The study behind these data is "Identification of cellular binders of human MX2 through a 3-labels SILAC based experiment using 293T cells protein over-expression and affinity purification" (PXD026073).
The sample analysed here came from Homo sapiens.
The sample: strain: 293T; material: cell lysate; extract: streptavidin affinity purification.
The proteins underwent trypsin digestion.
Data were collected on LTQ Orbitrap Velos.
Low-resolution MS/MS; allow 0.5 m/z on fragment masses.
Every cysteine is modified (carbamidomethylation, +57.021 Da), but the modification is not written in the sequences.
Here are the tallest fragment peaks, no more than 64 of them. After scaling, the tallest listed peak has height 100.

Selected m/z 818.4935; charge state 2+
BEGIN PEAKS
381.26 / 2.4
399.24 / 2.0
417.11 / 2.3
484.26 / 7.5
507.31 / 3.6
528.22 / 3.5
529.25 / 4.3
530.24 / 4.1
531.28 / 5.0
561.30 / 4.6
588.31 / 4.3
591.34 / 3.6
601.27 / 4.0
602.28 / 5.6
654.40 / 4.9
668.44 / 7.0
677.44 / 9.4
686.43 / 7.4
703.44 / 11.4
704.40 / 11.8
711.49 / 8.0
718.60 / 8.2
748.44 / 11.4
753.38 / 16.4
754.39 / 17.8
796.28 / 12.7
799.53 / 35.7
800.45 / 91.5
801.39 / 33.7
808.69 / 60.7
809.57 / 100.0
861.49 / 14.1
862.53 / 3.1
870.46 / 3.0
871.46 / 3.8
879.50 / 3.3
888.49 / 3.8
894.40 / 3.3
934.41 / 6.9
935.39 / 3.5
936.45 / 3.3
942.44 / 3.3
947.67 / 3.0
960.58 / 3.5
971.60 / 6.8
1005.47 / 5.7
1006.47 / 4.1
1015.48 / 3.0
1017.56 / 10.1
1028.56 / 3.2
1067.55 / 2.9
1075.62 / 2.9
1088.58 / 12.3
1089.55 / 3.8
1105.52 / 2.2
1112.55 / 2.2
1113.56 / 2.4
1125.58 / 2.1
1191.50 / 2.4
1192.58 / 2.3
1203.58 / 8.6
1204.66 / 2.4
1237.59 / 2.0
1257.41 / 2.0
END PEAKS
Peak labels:
809.57  precursor-H2O++
754.39  y15++
861.49  y8
1088.58  y11
748.44  y7
1017.56  y10
677.44  y6
1203.58  y12
668.44  y13++
531.28  b5-NH3
601.27  b6-H2O
1089.55  y11 isotope
888.49  b9
871.46  b9-NH3
591.34  a6
507.31  y4
960.58  y9
942.44  b10-NH3
862.53  y8 isotope
870.46  b9-H2O
1204.66  y12 isotope
1112.55  b12-NH3
Candidates:
* QATK[Label:2H(4)]DAGVIAGLNVLR[Label:13C(6)] - 99%
Modified residues: a SILAC label on K4 and a heavy SILAC label on R16; Molecular formula: C64[13C]6H120[2H]4N22O22; Monoisotopic mass: 1634.9713 Da; Error: +0.7 ppm; Share of listed intensity explained: 37%; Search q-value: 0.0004; Stretches of unproven order: A2-T3, G11-L12, N13-R16